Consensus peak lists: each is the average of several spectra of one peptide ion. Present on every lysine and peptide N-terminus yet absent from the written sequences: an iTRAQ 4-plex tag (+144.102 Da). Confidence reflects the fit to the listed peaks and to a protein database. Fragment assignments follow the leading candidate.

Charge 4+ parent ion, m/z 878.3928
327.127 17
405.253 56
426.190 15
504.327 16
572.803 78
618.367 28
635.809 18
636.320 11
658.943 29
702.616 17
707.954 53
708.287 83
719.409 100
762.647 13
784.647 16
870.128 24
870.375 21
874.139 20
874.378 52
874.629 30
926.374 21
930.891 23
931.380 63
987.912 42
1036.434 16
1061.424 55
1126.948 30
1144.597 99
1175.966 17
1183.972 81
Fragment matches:
327.127,internal NPD
405.253,y2
426.190,internal PDNV
504.327,y3
572.803,y9++
618.367,y4
635.809,b8++
636.320,b8++ isotope
719.409,y5
874.139,parent-NH3++++
874.378,y14-NH3++
930.891,b13++
987.912,b14++
1061.424,b15++
1126.948,b16++
1144.597,y9
1183.972,b17++
Rank 1: DISDEKYMMDDDNNM[Oxidation]MNPDNVTNVNK
Confidence in the match: 0.70
Not ruled out: DISDEKYMMDDDNNMM[Oxidation]NPDNVTNVNK (prob. 0.15); another sequence or form (prob. 0.15)

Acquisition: The material is from Plasmodium falciparum. Frag. method: HCD.